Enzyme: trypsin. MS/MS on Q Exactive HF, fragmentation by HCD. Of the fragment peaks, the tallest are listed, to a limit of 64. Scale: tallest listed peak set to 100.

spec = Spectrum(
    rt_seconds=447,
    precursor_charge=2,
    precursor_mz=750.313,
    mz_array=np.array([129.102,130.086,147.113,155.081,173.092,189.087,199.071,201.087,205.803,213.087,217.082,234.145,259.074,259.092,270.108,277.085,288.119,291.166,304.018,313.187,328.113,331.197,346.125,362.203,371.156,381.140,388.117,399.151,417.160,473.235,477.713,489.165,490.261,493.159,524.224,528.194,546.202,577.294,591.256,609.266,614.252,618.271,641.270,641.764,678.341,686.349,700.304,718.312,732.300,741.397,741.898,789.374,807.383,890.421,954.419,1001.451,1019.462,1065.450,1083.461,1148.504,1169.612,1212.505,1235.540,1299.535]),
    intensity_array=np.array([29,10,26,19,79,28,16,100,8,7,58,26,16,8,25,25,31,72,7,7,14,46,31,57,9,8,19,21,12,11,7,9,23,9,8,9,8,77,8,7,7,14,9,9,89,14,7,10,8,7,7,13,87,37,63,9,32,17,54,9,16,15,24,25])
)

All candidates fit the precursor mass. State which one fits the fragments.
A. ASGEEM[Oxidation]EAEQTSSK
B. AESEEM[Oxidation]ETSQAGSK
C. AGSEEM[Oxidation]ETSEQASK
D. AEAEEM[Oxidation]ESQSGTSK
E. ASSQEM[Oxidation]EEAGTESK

Option B.

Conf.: very high
Fragment ions: 201.087: b2, 678.341: y7, 807.383: y8, 173.092: a2, 577.294: y6, 291.166: y3, 954.419: y9, 217.082: internal ES, 362.203: y4, 1083.461: y10, 890.421: y9-CH4SO, 1019.462: y10-CH4SO, 346.125: internal ESE, 288.119: b3, 129.102: y1-H2O, 189.087: internal TS, 234.145: y2, 147.113: y1, 277.085: internal EM[Oxidation], 1299.535: y12, 270.108: b3-H2O, 1235.540: y12-CH4SO, 490.261: y5, 399.151: b4-H2O, 1065.450: y10-H2O, 199.071: internal ES-H2O, 259.074: internal EM[Oxidation]-H2O, 1212.505: y11, 328.113: internal ESE-H2O, 789.374: y8-H2O, 417.160: b4, 473.235: y5-NH3, 130.086: y1-NH3, 718.312: p-CH4SO++, 1148.504: y11-CH4SO, 493.159: internal SEEM[Oxidation], 528.194: b5-H2O, 641.764: y12-NH3++, 641.270: y12-H2O++, 259.092: internal EE, 546.202: b5, 477.713: y9++